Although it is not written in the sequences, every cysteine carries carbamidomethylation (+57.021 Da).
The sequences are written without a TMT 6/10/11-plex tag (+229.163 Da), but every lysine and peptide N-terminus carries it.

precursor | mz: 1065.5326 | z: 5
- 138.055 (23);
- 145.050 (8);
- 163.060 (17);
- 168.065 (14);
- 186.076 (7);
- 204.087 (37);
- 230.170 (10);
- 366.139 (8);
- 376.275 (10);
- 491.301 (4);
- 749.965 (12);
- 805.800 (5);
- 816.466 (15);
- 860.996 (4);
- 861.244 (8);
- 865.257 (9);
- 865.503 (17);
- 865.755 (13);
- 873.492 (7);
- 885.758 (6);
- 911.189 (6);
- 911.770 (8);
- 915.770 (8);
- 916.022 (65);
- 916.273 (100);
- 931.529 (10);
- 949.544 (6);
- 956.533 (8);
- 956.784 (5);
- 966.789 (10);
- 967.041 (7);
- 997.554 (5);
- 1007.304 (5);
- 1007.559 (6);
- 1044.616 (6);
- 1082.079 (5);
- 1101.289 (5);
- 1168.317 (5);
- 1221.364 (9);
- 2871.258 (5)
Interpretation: TITVSAELPKPSISSN(HexNAc2Hex9)NSKPVEDK as its M+1 isotope (probable, 90%)
Modified residues: an N-glycan of composition HexNAc2Hex9 on N16 | Elemental formula: C211[13C]16H381N35[15N]4O103 | Calculated monoisotopic mass: 5321.6193 Da | Protein: Cell adhesion molecule CEACAM5 (CEACAM5, P06731) | Stretches of unproven order: T1-E7, P9-K10, P11-K19, P20-E22
Peak identities: HexNAc fragment 138.06, HexNAc-2H2O 168.07, HexNAc-H2O 186.08, HexNAc 204.09, tag ion 230.17, HexHexNAc 366.14, y1 376.28, y2 491.30, b10(2+) 749.97, y5 816.47, Y0(4+) 865.26, Y0(4+) isotope 865.50, Y0(4+) 2nd isotope 865.76, Y1(4+) 916.02, Y1(4+) isotope 916.27, b7 931.53, Y2(4+) 966.79, Y2(4+) isotope 967.04, Y3(4+) 1007.30, Y3(4+) isotope 1007.56, b8 1044.62

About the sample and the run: Sample source (organism): Homo sapiens. Cryo-pulverized tissue lysed in 8 M urea, reduced, alkylated, LysC/trypsin digested, TMT 10-plex labelled, high-pH reversed-phase fractionated (24 fractions), nanoLC C18 50 cm, 180 min gradient, Q Exactive DDA HCD. Sample details: material: lung tissue; clinical group: never-smoker lung adenocarcinoma without EGFR or ALK alteration; extract: tryptic peptides, high-pH reversed-phase fraction, global proteome; fraction: 6. Peptides were generated by digestion with trypsin. The instrument in this experiment was Q Exactive; ions were fragmented by HCD.